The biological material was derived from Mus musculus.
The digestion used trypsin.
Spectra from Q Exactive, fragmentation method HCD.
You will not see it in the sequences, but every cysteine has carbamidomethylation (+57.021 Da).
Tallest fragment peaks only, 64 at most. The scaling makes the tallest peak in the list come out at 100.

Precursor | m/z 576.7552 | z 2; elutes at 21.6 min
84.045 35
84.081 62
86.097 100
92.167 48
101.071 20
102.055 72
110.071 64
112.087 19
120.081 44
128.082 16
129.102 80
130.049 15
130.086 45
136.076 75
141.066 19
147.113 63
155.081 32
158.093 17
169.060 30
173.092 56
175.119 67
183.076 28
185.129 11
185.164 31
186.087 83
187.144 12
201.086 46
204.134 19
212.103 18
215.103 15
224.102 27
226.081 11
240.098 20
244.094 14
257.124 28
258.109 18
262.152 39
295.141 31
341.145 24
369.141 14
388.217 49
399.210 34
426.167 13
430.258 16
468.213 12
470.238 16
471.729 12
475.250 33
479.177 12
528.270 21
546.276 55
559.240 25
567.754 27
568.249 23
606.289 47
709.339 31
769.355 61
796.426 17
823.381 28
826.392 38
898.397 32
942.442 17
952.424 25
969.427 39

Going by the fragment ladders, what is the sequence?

The precursor sits at m/z 576.7552 with charge 2+, so the neutral mass is 1151.496 Da.

y series, C-terminal end first, starting from the mass of water plus a proton (19.018):
y1 175.119: +156.101 = R
y2 262.152: +87.033 = S
y3 399.210: +137.058 = H
y4 546.276: +147.066 = F
y5 709.339: +163.063 = Y
y6 823.381: +114.042 = N
y7 952.424: +129.043 = E
Between the last y ion and the whole peptide (MH+): 200.08 = a gap (could be A + E, in either order)

Combined: [200.08 Da]ENYFHSR. These steps give only the mass of each gap.

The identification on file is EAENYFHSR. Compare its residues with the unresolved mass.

- EA: calculated 200.080, observed 200.08
Whole peptide: calculated 1151.500 Da, measured 1151.496.

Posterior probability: 0.99
Assigned peaks:
| m/z | ion |
|---|---|
| 84.05 | Imm-E-H2O |
| 102.06 | a1 |
| 110.07 | Imm-H |
| 112.09 | Imm-R-NH3 |
| 120.08 | Imm-F |
| 136.08 | Imm-Y |
| 158.09 | y1-NH3 |
| 173.09 | a2 |
| 175.12 | y1 |
| 183.08 | b2-H2O |
| 201.09 | b2 |
| 262.15 | y2 |
| 399.21 | y3 |
| 528.27 | y4-H2O |
| 546.28 | y4 |
| 567.75 | prec-H2O++ |
| 709.34 | y5 |
| 823.38 | y6 |
| 952.42 | y7 |